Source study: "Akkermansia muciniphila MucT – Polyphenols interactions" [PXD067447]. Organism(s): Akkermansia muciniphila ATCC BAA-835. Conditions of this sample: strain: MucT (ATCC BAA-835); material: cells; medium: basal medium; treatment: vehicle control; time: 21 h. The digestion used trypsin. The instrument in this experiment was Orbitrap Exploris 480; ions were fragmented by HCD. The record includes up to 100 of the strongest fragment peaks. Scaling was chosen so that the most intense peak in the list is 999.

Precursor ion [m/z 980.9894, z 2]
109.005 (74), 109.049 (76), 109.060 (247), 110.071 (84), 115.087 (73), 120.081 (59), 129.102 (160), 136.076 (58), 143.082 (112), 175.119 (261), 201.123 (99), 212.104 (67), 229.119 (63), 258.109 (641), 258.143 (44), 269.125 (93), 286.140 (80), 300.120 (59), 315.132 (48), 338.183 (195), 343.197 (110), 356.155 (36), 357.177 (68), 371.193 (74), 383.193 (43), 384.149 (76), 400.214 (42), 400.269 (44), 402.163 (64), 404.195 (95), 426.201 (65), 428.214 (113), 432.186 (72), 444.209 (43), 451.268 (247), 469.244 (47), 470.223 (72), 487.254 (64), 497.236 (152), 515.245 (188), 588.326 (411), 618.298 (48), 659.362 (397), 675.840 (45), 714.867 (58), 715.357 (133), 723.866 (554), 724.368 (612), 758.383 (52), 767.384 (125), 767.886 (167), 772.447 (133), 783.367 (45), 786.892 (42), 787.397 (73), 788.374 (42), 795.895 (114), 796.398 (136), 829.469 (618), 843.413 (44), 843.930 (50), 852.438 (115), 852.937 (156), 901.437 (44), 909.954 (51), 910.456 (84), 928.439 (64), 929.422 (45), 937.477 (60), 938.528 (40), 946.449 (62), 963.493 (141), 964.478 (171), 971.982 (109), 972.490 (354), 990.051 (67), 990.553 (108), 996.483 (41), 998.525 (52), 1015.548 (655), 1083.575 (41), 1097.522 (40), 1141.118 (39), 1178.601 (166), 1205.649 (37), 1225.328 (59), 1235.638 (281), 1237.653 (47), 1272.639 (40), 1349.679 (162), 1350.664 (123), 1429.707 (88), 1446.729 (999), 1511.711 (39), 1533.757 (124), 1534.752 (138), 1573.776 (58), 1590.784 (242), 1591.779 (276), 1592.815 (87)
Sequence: AADLGSPNGYWGLAHLYR [high, 99%]
Precursor mass error: +2.6 ppm | Share of listed intensity explained: 76% | Backbone bonds with an ion: 16 of 17 | Protein: Sel1 domain protein repeat-containing protein (Amuc_1404, B2UKV4) | Location: 234-251
Interpreted peaks: 1446.729 is y12, 1015.548 is y8, 258.109 is b3, 829.469 is y7, 724.368 is y12(2+) iso1, 723.866 is y12(2+), 588.326 is y4, 659.362 is y5, 1235.638 is y10, 1591.779 is y14 iso1, 175.119 is y1, 451.268 is y3, 1590.784 is y14, 338.183 is y2, 515.245 is b6, 767.886 is y13(2+) iso1, 1178.601 is y9, 1349.679 is y11, 852.937 is y15(2+) iso1, 497.236 is b6-H2O, 1534.752 is y13 iso1, 796.398 is y14(2+) iso1, 715.357 is y12-NH3(2+), 772.447 is y6, 767.384 is y13(2+), 1533.757 is y13, 852.438 is y15(2+), 795.895 is y14(2+), 428.214 is b5, 143.082 is b2, 343.197 is a4, 971.982 is parent-H2O(2+), 201.123 is int DL-CO, 269.125 is int PNG, 1429.707 is y12-NH3, 910.456 is y16(2+) iso1, 110.071 is immonium H, 286.140 is int DLG, 371.193 is b4, 115.087 is a2, 787.397 is y14-H2O(2+) iso1, 432.186 is int PNGY, 357.177 is int ADLG, 212.104 is int PN, 487.254 is a6, 229.119 is int DL, 136.076 is immonium Y, 998.525 is y8-NH3, 758.383 is y13-H2O(2+), 909.954 is y16(2+), 843.930 is y15-NH3(2+), 783.367 is b9, 258.143 is int LGS, 901.437 is y16-NH3(2+), 786.892 is y14-H2O(2+), 356.155 is int GSPN